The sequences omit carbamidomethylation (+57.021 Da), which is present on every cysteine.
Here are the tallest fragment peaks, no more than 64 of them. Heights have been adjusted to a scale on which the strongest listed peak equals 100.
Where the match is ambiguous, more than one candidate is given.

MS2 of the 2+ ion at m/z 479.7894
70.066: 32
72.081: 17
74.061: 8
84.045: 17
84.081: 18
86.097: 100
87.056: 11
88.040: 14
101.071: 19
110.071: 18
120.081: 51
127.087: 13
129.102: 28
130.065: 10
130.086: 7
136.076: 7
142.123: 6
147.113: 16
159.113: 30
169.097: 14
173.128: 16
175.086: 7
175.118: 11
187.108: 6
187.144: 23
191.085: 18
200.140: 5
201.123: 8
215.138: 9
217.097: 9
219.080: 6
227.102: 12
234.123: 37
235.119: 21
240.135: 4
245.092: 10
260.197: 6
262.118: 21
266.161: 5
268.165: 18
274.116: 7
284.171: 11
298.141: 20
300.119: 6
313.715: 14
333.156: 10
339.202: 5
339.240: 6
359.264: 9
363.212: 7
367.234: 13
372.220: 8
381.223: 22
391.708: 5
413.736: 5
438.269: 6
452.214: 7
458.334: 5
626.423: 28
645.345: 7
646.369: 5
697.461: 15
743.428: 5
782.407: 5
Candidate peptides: {"NFAPAVVLK": "99%"}
PTMs: none | Elemental formula: C46H75N11O11 | Calculated mass: 957.5648 Da | Error: -0.5 ppm | Intensity explained: 53% | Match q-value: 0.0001 | Source protein: Uncharacterized protein (DPMN_188583, A0A9D4DSP6) | Location: 167-175 | Protein's organism: Dreissena polymorpha | Observed mass: 957.564 Da | Residues the ladder does not order: N1-F2, P4-A5
Peak labels: 147.113 y1+ | 260.197 y2+ | 359.264 y3+ | 458.334 y4+ | 626.423 y6+ | 313.715 y6++ | 697.461 y7+ | 262.118 b2+ | 333.156 b3+ | 129.102 y1-H2O+ | 130.086 y1-NH3+ | 245.092 b2-NH3+ | 87.056 a1+ | 234.123 a2+ | 169.097 int(AP) | 240.135 int(APA) | 268.165 int(PAV) | 339.202 int(APAV) | 367.234 int(PAVV) | 70.066 imm P | 72.081 imm V | 84.081 imm K-NH3 | 86.097 imm L/I | 120.081 imm F

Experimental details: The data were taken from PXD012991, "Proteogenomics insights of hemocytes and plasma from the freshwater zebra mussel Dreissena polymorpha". Sample origin: Dreissena polymorpha. Digestion of the proteins employed trypsin. What were the spectra measured on? Q Exactive.